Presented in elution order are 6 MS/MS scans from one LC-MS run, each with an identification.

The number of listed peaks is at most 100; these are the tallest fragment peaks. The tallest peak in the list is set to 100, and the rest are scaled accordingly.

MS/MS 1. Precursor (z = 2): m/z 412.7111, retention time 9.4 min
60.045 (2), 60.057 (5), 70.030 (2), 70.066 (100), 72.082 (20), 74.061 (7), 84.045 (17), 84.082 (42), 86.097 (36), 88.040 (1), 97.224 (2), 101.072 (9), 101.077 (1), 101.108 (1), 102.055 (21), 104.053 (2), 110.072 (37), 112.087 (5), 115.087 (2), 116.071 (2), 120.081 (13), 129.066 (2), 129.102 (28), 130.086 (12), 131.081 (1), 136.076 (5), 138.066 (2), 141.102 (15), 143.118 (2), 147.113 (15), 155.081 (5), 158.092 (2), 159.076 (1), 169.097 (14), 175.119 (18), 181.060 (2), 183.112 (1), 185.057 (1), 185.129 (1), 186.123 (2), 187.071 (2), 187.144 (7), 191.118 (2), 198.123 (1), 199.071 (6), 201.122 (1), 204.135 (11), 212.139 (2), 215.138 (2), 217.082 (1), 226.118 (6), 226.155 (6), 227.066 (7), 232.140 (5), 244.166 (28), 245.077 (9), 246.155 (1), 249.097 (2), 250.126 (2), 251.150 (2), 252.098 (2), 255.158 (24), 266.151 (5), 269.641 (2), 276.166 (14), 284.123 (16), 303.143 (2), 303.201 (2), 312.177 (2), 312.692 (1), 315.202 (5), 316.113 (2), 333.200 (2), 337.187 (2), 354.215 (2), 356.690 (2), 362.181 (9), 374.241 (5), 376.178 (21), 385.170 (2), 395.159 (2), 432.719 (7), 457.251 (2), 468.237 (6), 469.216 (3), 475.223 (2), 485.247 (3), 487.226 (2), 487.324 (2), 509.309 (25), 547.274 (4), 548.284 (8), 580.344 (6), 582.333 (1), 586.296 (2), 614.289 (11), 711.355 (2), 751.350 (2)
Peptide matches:
* EDAPPAPK - very high
Modified residues: none; Elemental formula: C36H57N9O13; Cleavages seen: 5 of 7; Protein match: Dienelactone hydrolase family protein (MXAN_7109, Q1CWK1); Order not shown by the fragments: E1-D2
Ion assignments:
Imm-P 70.066
Imm-K-NH3 84.082
y1-H2O 129.102
y2 244.166
y5 509.309
y5++ 255.158
a1 102.055
Imm-E-H2O 84.045
int. DAP 284.123
y1 147.113
y1-NH3 130.086
b2 245.077
b2-H2O 227.066
y6 580.344
y2-H2O 226.155
y3 315.202
int. APP 266.151
int. APPA 337.187
b3 316.113
b4-H2O 395.159
Imm-D 88.040
Imm-K 101.108
a2 217.082

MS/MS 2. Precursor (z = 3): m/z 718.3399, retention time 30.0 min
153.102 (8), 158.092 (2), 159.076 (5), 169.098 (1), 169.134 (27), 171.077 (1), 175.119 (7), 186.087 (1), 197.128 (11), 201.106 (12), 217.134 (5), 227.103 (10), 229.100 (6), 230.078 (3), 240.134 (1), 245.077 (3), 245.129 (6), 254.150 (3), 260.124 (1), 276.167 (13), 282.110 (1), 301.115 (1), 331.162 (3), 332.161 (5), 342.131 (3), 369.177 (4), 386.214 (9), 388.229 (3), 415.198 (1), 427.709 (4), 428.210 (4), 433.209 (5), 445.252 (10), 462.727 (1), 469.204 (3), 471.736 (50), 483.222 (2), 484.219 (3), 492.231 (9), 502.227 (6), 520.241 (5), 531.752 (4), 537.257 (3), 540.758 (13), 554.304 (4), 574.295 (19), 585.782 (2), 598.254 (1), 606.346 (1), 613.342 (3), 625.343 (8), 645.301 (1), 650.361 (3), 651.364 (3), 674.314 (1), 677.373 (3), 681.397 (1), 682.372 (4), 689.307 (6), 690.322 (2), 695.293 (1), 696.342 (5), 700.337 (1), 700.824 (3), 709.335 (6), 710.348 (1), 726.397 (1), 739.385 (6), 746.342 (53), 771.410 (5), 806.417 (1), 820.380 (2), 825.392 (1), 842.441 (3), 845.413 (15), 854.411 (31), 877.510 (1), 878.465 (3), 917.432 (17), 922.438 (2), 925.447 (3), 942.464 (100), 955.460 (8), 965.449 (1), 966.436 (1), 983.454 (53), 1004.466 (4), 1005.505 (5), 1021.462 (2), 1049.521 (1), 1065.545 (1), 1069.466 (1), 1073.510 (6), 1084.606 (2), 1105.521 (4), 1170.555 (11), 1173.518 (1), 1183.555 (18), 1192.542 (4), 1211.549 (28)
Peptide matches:
* SAARPAAGGDEPMPVGDEGGGVR - very high
Modified residues: none; Elemental formula: C87H141N29O33S; Cleavages seen: 15 of 22; Protein match: FHA domain/tetratricopeptide repeat protein (MXAN_3108, Q1D7R2); Order not shown by the fragments: S1-A2, A3-R4, P5-A6, G16-D17, G20-V22
Ion assignments:
y10 942.464
y8 746.342
b11 983.454
y10++ 471.736
b10 854.411
b13 1211.549
int. PV-CO 169.134
y6 574.295
a13 1183.555
y9 845.413
b12++ 540.758
int. PM-CO 201.106
y12 1170.555
int. PV 197.128
int. EP 227.103
y5 445.252
b4 386.214
b11++ 492.231
a11 955.460
b7 625.343
y1 175.119
int. PM 229.100
y11 1073.510
b9 739.385
b2 159.076
b12-H2O++ 531.752
b6 554.304
b10++ M+1 428.210
int. PVGD 369.177
b10++ 427.709
int. GGD 230.078
int. DEP 342.131
y11++ 537.257
int. PVG 254.150
int. DE 245.077
int. PAAGGD 469.204
y4 388.229
y12++ 585.782
b11-H2O++ 483.222
y1-NH3 158.092
int. PAA 240.134
int. AGGD 301.115
int. AGG 186.087
y10-H2O++ 462.727
int. PA 169.098
b11-H2O 965.449
b11-NH3 966.436

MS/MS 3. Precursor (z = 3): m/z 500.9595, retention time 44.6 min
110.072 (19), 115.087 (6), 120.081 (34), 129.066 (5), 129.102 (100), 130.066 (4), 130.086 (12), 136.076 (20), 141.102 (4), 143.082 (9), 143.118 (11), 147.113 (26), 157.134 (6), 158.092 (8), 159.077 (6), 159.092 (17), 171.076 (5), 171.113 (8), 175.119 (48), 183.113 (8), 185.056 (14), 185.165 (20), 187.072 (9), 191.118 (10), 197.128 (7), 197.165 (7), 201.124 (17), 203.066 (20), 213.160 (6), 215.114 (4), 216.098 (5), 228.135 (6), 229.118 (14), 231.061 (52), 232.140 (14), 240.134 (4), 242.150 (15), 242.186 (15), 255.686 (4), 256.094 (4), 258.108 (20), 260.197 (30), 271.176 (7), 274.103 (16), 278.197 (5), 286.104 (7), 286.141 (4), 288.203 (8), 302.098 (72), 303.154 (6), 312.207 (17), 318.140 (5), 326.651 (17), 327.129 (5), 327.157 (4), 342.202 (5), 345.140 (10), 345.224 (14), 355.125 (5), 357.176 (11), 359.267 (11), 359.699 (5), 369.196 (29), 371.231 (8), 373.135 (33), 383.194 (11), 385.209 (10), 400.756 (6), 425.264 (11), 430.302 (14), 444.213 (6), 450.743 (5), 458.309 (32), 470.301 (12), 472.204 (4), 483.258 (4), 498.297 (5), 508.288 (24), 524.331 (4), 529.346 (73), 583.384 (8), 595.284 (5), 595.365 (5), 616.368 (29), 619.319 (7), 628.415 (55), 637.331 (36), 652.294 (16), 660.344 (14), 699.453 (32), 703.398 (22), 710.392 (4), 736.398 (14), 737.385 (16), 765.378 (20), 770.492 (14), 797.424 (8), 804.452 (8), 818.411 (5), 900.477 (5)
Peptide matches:
* LKEVLNTSDAAVLK - high
Modified residues: none; Elemental formula: C66H117N17O22; Cleavages seen: 11 of 13; Protein match: Chaperone protein DnaK (dnaK, P95334); Order not shown by the fragments: L1-K2, D9-A10
Ion assignments:
y1-H2O 129.102
y2 260.197
y6 616.368
y1 147.113
y7 703.398
b2 242.186
y4 430.302
b4 470.301
y1-NH3 130.086
y3 359.267
y8 804.452
b3 371.231
b5 583.384
y9-H2O 900.477
y9-H2O++ 450.743

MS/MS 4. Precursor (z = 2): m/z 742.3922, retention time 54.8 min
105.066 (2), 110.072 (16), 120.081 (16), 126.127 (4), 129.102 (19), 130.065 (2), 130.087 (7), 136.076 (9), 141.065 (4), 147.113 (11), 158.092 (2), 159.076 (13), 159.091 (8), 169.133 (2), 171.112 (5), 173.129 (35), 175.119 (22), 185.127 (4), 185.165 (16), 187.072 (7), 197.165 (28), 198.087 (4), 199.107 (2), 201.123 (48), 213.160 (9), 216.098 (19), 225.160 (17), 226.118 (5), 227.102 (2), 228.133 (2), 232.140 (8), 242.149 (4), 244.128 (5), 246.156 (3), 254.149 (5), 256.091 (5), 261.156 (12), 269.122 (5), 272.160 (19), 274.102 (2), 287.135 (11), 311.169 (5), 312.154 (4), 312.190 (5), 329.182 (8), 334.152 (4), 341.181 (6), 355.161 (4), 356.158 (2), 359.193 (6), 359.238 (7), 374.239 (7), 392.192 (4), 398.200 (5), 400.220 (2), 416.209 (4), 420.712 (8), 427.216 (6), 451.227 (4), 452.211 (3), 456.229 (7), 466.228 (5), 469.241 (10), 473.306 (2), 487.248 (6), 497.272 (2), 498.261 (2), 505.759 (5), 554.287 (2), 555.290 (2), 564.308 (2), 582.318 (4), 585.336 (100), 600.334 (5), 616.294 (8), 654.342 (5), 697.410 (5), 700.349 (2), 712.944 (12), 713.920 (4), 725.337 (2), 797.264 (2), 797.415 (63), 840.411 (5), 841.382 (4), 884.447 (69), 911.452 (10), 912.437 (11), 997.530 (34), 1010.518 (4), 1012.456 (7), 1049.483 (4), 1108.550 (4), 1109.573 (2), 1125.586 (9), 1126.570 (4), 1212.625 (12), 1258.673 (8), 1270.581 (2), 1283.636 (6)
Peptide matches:
* SLASQLSPDPELAR - very high
Modified residues: none; Elemental formula: C63H106N18O23; Cleavages seen: 10 of 13; Protein match: DUF3014 domain-containing protein (MXAN_3771, Q1D5X0); Order not shown by the fragments: S1-L2, P8-D9, P10-E11
Ion assignments:
y5 585.336
y8 884.447
y7 797.415
b2 201.123
a2 173.129
y9 997.530
y1 175.119
int. SQ 216.098
b3 272.160
int. AS 159.076
y11 1212.625
int. ASQ 287.135
b5-H2O 469.241
y10 1125.586
int. SQL 329.182
y3 359.238
b5 487.248
b4 359.193
b4-H2O 341.181
int. ASQ-H2O 269.122
b6 600.334
b3-H2O 254.149
int. SQL-H2O 311.169
int. QL 242.149
b6-H2O 582.318
int. SQ-H2O 198.087
y10-NH3 1108.550
int. LA 185.127
int. AS-H2O 141.065
y2 246.156
int. PE 227.102
int. PE-CO 199.107
int. LASQ 400.220
y1-NH3 158.092
y10-H2O++ 554.287

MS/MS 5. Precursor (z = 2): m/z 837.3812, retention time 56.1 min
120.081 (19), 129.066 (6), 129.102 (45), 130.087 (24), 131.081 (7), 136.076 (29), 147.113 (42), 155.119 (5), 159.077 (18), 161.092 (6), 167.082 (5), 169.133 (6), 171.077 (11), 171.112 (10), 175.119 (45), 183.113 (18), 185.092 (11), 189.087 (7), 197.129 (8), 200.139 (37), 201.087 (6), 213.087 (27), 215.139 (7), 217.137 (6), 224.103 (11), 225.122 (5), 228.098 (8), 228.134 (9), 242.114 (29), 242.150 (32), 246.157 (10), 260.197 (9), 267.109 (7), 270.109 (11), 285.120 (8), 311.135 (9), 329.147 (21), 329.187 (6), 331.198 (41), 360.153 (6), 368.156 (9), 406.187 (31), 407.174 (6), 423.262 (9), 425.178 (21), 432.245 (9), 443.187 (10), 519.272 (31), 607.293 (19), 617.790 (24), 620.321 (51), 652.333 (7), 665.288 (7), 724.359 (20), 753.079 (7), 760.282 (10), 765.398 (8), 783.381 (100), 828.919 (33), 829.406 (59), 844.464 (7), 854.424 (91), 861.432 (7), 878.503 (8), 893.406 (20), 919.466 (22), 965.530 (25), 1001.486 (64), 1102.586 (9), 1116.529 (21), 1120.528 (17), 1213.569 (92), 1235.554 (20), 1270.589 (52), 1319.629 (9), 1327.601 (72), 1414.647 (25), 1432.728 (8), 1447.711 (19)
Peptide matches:
* GTTSGGPDFAYTLC[Carbamidomethyl]AR - very high
Modified residues: carbamidomethylation on C14; Elemental formula: C71H108N20O25S; Cleavages seen: 14 of 15; Protein match: Non-ribosomal peptide synthase (MXAN_4601, Q1D3K4); Order not shown by the fragments: G1-T2
Ion assignments:
y6 783.381
y10 1213.569
y7 854.424
y12 1327.601
y8 1001.486
y11 1270.589
y5 620.321
y1 175.119
y3 406.187
y4 519.272
Imm-Y 136.076
b3-H2O 242.114
int. PD 213.087
y13 1414.647
b4-H2O 329.147
y9 1116.529
Imm-F 120.081
y10++ 607.293
b2 159.077
int. GPD 270.109
int. PD-CO 185.092
int. TS-H2O 171.077
y2 246.157
b6-H2O 443.187
int. TL-H2O 197.129
a2 131.081
int. TL 215.139
int. TS 189.087
int. TS-CO 161.092
int. PDF 360.153
Probably mixed in: QVTEDHSLLNDYLK, 2+, precursor 837.92. Ions: y1 147.113, b2 228.134, y2 260.197, y3 423.262, y5 652.333, y7 878.503, y8 965.530, y9 1102.586, y12 1447.711

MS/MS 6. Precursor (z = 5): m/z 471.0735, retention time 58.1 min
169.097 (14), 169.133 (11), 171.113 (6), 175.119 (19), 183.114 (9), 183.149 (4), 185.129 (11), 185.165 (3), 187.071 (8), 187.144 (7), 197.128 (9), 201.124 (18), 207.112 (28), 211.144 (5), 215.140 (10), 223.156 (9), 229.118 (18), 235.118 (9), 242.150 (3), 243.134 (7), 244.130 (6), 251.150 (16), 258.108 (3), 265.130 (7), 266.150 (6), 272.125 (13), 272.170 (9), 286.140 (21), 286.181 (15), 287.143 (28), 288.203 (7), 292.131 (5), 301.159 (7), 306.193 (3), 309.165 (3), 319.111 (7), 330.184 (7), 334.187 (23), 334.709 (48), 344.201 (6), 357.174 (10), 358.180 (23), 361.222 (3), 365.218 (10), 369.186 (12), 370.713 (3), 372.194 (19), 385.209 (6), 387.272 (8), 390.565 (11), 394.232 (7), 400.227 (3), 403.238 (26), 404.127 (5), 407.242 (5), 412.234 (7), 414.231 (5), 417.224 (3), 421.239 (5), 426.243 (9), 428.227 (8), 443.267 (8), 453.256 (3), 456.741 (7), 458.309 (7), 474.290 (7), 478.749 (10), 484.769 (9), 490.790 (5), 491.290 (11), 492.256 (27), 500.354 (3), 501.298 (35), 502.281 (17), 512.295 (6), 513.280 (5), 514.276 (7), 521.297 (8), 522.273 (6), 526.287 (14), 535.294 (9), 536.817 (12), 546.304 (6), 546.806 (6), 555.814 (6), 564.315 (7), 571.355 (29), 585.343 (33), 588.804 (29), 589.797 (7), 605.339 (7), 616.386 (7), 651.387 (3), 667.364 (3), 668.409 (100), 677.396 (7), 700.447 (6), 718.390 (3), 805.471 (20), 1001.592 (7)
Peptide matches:
* IDGVLHPVHTLPAPVHPPIVSR - very high
Modified residues: none; Elemental formula: C109H175N31O27; Cleavages seen: 13 of 21; Protein match: Type II/IV secretion system protein (MXAN_2658, Q1D8Z6); Order not shown by the fragments: I1-D2, L5-H9, P14-V15, P18-I19, V20-S21
Ion assignments:
y6 668.409
y6++ 334.709
y9++ 501.298
y11++ 585.343
y5 571.355
y7++ 403.238
int. HPV 334.187
b3 286.140
y7 805.471
y1 175.119
a2 201.124
b2 229.118
int. PAPVH 502.281
int. LH 251.150
y5++ 286.181
b10-H2O++ 526.287
int. PA 169.097
int. DGV 272.125
y10++ 536.817
int. PV-CO 169.133
y11+++ 390.565
int. TL 215.140
int. PAPV 365.218
int. HP 235.118
b9++ 484.769
int. LH-CO 223.156
int. PV 197.128
b10++ 535.294
y9 1001.592
y7-H2O++ 394.232
int. TL-CO 187.144
b4 385.209
int. PAP 266.150
int. GVLH 407.242
int. LP 211.144
int. LP-CO 183.149
y3 361.222
y6-NH3 651.387

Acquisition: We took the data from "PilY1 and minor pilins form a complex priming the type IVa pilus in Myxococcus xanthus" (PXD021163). The analysed material came from Myxococcus xanthus DK 1622. Sample conditions: strain: DK1622 derivative. Peptides were produced with trypsin as the protease. MS/MS acquired on Q Exactive.